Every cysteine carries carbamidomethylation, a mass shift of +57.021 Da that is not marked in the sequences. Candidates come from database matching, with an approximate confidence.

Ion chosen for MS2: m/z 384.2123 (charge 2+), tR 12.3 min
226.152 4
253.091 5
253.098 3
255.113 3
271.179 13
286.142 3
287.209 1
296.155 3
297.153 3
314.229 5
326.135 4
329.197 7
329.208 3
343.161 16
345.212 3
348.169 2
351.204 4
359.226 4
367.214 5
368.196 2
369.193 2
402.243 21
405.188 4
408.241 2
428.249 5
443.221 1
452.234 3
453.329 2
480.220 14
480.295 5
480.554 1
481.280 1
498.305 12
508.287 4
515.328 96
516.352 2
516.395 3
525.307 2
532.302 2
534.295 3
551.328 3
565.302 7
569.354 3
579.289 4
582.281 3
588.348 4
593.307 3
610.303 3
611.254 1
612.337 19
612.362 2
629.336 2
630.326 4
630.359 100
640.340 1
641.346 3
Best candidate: HDLGGLR
Conf.: 99%
Mods: none | Monoisotopic mass: 766.4086 Da | Mass error: +1.9 ppm | Explained intensity: 70% | Cleavages seen: 5 of 6 | Taxon: Brucella abortus | Neutral mass: 766.410 Da
Fragment ions: 402.243: y4 | 515.328: y5 | 630.359: y6 | 253.091: b2 | 480.220: b5 | 593.307: b6 | 297.153: b6++ | 271.179: y2-NH3 | 498.305: y5-NH3 | 612.337: y6-H2O | 348.169: b3-H2O | 405.188: b4-H2O | 343.161: int. DLGG

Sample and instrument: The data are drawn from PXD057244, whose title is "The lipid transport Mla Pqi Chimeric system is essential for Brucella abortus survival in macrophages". The sample was sourced from Brucella abortus. Cells lysed with DDM buffer and sonicated; avidin blocking; MpcA-StrepTag affinity purification on MagStrep XT beads; FASP tryptic digestion; LC-MS/MS on a timsTOF Pro. Conditions of this sample: material: cell lysate; extract: Strep-tag affinity pull-down of MpcA (MagStrep XT beads). Protease: trypsin. Mass spectrometer used: timsTOF Pro.